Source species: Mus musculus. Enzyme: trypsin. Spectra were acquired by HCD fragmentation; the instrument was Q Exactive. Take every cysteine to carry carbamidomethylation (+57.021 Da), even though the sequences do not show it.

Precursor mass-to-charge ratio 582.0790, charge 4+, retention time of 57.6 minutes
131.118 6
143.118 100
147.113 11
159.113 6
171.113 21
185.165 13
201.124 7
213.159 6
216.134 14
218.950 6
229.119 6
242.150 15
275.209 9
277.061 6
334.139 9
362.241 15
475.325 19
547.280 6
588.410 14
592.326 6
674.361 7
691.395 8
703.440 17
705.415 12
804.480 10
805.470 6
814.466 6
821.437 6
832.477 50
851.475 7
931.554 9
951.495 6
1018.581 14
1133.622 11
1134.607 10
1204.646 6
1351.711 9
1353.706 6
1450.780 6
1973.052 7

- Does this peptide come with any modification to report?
  No, none to report.

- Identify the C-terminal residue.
  Lysine, i.e. K.

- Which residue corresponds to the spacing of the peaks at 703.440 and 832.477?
  The gap amounts to 129.037; the matching residue is glutamate (E) at residue mass 129.043.

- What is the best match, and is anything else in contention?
  GLLQNVHLVFADSVEDILSKK [99%]

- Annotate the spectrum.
  143.118 a2 | 147.113 y1 | 159.113 y4^3+ | 171.113 b2 | 185.165 int. LV-28 | 201.124 int. LS | 213.159 int. LV | 216.134 int. SK | 229.119 int. VE | 242.150 int. LQ | 275.209 y2 | 334.139 int. FAD | 362.241 y3 | 475.325 y4 | 588.410 y5 | 703.440 y6 | 814.466 y7-18 | 832.477 y7 | 931.554 y8 | 1018.581 y9 | 1133.622 y10 | 1204.646 y11 | 1351.711 y12 | 1450.780 y13

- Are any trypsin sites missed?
  Count: 1. Location: after K20.

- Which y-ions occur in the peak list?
  y1, y2, y3, y4, y5, y6, y7, y8, y9, y10, y11, y12 and y13.

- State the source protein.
  Thrombospondin-2 (Thbs2, Q03350), residues 204 to 224.

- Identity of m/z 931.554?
  m/z 931.554 represents y8, namely the last 8 residues (VEDILSKK), charge 1+.